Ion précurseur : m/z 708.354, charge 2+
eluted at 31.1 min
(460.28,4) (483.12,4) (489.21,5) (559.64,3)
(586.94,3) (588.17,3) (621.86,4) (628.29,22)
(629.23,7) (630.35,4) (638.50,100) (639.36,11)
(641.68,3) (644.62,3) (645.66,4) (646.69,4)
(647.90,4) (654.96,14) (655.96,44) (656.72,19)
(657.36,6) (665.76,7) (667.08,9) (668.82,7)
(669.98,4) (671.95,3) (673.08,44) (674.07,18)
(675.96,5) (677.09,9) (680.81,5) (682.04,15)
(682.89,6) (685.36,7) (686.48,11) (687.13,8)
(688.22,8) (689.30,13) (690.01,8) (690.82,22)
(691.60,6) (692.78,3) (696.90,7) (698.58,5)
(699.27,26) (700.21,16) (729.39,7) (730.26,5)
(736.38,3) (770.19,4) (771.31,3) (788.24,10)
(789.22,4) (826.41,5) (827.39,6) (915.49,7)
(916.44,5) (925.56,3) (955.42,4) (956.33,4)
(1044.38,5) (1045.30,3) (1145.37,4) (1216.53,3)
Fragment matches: 460.28 y4, 628.29 y6 +PA, 729.39 y7 +T, 915.49 y9 +DA, 1044.38 y10 +E, 1216.53 y12 +AT, 687.13 b7, 788.24 b8 +T, 956.33 b10 +PA, 483.12 b5-H2O, 770.19 b8-H2O, 699.27 precursor-H2O++, 629.23 y6 isotope, 789.22 b8 isotope, 916.44 y9 isotope, 1045.30 y10 isotope
Possible identities: {"(cam)-AAATEDATPAALEK": "moderate, 70%", "another sequence or form": "very low, 30%"}
Precursor neutral mass: 1414.693 Da

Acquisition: Sample conditions: material: liver. The protease used was trypsin. The fragments were produced by CID. Fragment masses are of low resolution, good to about 0.5 m/z.